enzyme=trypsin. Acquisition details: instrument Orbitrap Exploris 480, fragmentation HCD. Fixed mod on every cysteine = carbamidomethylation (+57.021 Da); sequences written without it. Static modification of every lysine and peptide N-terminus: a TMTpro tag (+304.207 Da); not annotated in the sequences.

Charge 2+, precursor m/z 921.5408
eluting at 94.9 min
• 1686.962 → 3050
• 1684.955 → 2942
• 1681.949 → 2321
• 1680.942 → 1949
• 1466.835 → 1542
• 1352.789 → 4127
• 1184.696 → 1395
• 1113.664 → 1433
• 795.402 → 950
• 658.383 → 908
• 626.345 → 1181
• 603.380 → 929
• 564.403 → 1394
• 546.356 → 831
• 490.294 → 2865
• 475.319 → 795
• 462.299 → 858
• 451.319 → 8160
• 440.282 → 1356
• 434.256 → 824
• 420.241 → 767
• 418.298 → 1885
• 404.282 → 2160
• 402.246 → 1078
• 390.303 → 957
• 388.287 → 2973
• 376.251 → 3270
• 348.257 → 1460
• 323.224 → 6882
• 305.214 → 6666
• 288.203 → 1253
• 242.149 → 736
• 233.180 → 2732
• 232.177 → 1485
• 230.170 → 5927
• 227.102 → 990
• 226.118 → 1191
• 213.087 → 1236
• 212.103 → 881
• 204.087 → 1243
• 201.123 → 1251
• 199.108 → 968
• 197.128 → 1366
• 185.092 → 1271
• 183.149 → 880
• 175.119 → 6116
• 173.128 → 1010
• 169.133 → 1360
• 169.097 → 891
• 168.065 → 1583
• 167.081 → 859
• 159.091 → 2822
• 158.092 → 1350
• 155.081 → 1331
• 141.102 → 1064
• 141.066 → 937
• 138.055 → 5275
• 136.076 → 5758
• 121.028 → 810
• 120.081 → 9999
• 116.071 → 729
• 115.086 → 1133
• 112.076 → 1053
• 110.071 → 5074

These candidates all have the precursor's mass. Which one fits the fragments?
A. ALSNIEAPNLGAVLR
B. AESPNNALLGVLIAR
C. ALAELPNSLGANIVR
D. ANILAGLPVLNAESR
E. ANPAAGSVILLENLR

Option: E; peptide: ANPAAGSVILLENLR.

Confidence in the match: 99%
Peak assignments:
y1-NH3	158.092
y1	175.119
y2	288.203
whole tag	305.214
a1	348.257
b1	376.251
y3	402.246
a2	462.299
b2	490.294
b4	658.383
y10	1113.664
y11	1184.696
y13	1352.789
y14	1466.835